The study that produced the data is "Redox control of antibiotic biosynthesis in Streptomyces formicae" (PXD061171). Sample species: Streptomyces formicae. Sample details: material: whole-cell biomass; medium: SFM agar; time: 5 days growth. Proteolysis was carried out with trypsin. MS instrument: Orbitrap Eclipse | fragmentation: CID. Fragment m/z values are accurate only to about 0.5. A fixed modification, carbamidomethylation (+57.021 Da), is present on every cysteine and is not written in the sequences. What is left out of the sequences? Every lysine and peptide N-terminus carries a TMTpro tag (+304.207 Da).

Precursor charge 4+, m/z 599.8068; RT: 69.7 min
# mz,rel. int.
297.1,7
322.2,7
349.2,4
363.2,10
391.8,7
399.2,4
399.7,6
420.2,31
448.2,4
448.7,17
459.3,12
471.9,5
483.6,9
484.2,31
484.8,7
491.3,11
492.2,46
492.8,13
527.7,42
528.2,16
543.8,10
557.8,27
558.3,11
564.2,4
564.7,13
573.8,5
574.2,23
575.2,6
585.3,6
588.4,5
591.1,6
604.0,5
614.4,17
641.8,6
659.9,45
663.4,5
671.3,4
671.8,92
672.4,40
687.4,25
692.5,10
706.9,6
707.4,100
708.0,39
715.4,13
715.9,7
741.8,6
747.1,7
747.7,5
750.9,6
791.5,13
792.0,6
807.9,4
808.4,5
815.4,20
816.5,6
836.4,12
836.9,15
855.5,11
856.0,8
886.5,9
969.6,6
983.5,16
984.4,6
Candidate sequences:
  DAPHGNAFIDAPAQLDHFR	99%
Modified residues: only the fixed ones; Calculated mass: 2395.1994 Da; Mass error: -0.5 ppm; Cleavages seen: 17 of 18; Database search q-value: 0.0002; Protein: Putative DNA-binding protein (KY5_4161c, A0A291QBU7); Protein positions: 238-256; Protein's organism: Streptomyces formicae; Observed mass: 2395.198 Da
Assignments: 322.2 = y2 | 363.2 = b4 2+ | 391.8 = b5 2+ | 420.2 = b1 | 448.7 = b6 2+ | 459.3 = y3 | 484.2 = b7 2+ | 491.3 = b2 | 492.2 = y8 2+ | 527.7 = y9 2+ | 557.8 = b8 2+ | 574.2 = y4 | 575.2 = y4 13C | 585.3 = y10 2+ | 588.4 = b3 | 614.4 = b9 2+ | 641.8 = y11 2+ | 659.9 = y18 3+ | 671.8 = b10 2+ | 687.4 = y5 | 692.5 = b17 3+ | 707.4 = b11 2+ or b4-H2O | 715.4 = y12 2+ | 750.9 = y13 2+ | 791.5 = b13 2+ | 807.9 = y14 2+ | 815.4 = y6 | 816.5 = y6 13C | 836.9 = y15 2+ | 855.5 = b14 2+ | 886.5 = y7 | 969.6 = b16 2+ | 983.5 = y8 | 984.4 = y8 13C